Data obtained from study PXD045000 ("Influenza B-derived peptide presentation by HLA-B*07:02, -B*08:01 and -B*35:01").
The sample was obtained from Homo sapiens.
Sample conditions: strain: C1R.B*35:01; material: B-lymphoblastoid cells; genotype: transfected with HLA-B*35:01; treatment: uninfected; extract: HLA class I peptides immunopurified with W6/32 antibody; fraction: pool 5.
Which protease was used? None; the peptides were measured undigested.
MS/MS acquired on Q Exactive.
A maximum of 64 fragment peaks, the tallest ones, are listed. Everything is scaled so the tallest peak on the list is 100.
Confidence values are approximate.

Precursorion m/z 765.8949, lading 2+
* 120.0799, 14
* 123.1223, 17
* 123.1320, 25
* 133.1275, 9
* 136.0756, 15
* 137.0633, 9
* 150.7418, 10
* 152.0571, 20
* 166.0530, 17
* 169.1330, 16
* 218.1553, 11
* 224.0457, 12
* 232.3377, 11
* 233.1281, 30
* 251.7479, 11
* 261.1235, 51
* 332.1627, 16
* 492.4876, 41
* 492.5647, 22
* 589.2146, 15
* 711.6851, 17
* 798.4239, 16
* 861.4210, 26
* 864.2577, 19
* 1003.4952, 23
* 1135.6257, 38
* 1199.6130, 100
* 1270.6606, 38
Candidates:
#1 YPAPVAAPRTNGVAM[Oxidation] (strong)
PTMs: oxidation on M15
Formula: C67H107N19O20S
Theoretical neutral mass: 1529.7660 Da
Mass error: +6.0 ppm
Bond coverage: 5 of 14
Protein: Protein FAM168A (FAM168A, Q92567)
Location: 181-195
Organism: Homo sapiens
Measured neutral mass: 1529.775 Da
Residues whose order the peaks leave open: Y1-P2, P4-V5, P8-A14
Peak identities: y(1) (166.05), y(8) (861.42), y(10) (1003.50), y(12) (1199.61), y(13) (1270.66), b(2) (261.12), b(3) (332.16), y(12)-CH4SO (1135.63), a(2) (233.13), imm. Y (136.08)